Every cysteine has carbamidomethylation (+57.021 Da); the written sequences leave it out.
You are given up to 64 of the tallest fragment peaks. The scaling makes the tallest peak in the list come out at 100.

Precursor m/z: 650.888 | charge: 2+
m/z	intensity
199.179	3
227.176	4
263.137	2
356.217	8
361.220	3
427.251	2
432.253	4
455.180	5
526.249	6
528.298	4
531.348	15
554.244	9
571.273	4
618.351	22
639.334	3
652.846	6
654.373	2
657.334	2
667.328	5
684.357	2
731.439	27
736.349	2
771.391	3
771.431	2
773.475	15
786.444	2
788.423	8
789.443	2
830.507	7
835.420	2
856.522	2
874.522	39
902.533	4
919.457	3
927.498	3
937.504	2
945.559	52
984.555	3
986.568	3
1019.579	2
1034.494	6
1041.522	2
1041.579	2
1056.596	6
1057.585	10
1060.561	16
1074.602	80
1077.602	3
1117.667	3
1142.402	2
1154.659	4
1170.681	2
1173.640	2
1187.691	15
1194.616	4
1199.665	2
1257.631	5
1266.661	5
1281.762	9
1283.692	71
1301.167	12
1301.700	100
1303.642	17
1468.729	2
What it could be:
  LLEATELK(hib)GIK [0.90]
Modifications: hydroxyisobutyrylation on K8; Chemical formula: C59H105N13O19; Calculated monoisotopic mass: 1299.7650 Da; Protein: Spectrin alpha chain, non-erythrocytic 1 (Sptan1, P16546); Location: 663-673; Order not shown by the fragments: none
Fragment matches: {"y4+": 531.348, "y6+ +EL": 773.475, "y7+ +T": 874.522, "y8+ +A": 945.559, "y9+ +E": 1074.602, "y10+ +L": 1187.691, "b2+ +LL": 227.176, "b3+ +E": 356.217, "b4+ +A": 427.251, "b5+ +T": 528.298, "b6+ +E": 657.334, "b8+ +LK(hib)": 984.555, "b9+ +G": 1041.579, "b10+ +I": 1154.659, "y7-H2O+": 856.522, "y9-H2O+": 1056.596, "y9-NH3+": 1057.585, "b6-H2O+": 639.334, "a2+": 199.179}

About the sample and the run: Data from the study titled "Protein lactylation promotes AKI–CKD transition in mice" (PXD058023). Sampled organism(s): Mus musculus. The digestion used trypsin. Instrument of acquisition: timsTOF Pro. These are deconvoluted peaks, so an ion of higher charge, the precursor included, can appear at its 1+ m/z.